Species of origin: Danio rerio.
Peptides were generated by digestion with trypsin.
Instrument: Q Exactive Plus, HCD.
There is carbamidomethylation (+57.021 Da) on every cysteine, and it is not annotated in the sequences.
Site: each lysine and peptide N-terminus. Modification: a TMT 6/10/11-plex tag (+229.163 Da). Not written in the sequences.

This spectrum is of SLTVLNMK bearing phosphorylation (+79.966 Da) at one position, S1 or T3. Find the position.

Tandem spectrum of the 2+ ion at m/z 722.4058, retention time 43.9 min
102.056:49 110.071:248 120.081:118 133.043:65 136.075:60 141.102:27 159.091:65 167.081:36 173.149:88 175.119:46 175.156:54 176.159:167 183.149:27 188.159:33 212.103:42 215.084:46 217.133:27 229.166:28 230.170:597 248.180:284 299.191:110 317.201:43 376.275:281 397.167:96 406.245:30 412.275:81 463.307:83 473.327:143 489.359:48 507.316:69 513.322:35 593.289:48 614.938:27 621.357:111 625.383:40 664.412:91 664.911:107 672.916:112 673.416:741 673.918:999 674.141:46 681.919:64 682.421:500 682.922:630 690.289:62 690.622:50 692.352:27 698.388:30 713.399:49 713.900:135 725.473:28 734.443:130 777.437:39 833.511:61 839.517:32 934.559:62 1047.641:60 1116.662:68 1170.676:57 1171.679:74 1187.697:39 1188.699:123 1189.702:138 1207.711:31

The modification resides on S1; written in full, S[+79.9663]LTVLNMK. Take b1+ at 397.167, y6+ at 934.559 and y7+ at 1047.641: this evidence fits S1 and not T3.

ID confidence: 0.99
Annotation: [(230.170, "whole tag"), (376.275, "y1+"), (397.167, "b1+"), (412.275, "b2-H3PO4+"), (507.316, "y2+"), (513.322, "b3-H3PO4+"), (593.289, "b3-H2O+"), (621.357, "y3+"), (673.416, "precursor-H3PO4++"), (673.918, "precursor-H3PO4++ isotope"), (692.352, "b4-H2O+"), (713.399, "precursor-H2O++"), (725.473, "b5-H3PO4+"), (734.443, "y4+"), (833.511, "y5+"), (839.517, "b6-H3PO4+"), (934.559, "y6+"), (1047.641, "y7+")]